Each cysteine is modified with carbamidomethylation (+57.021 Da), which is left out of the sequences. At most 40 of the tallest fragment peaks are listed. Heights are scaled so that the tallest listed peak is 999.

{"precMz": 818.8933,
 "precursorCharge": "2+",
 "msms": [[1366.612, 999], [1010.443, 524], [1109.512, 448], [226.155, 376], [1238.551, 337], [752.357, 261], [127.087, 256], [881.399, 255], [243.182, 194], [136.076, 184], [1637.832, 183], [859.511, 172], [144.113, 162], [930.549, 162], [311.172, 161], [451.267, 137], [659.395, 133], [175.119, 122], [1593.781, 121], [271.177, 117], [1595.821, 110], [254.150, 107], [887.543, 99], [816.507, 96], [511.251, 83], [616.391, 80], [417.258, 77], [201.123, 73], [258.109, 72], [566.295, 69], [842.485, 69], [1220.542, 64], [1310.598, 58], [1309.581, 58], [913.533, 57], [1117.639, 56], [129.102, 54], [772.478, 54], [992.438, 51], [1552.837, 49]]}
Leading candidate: K[Carbamyl]VGAEVEEGEDYIR
Match confidence: likely, 80%
Not ruled out: [Carbamyl]-KVGAEVEEGEDYIR, long shot, 10%
Protein: 3-phosphoshikimate 1-carboxyvinyltransferase (aroA, A0AAW6S159)
Protein positions: 354-367
Precursor neutral mass: 1635.772 Da
Ion assignments (top candidate):
ion	m/z
y12	1366.612
y8	1010.443
y9	1109.512
y10	1238.551
y6	752.357
y7	881.399
a2	243.182
immonium Y	136.076
a1	144.113
b3-NH3	311.172
y3	451.267
y1	175.119
b2	271.177
b2-NH3	254.150
b5-NH3	511.251
int GAE	258.109
y4	566.295
y10-H2O	1220.542
y11	1309.581
y8-H2O	992.438

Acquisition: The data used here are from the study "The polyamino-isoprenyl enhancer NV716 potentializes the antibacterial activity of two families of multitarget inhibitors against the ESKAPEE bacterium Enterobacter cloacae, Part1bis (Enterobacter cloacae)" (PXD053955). The sample under study is from Enterobacter cloacae. Experimental condition: strain: ATCC 23355; material: cell lysate; extract: streptavidin enrichment of click-labelled proteins. Digested with trypsin. Measurements were performed with Q Exactive Plus as the instrument. Fragment m/z values are singly charged equivalents where a charge could be assigned, and as recorded otherwise.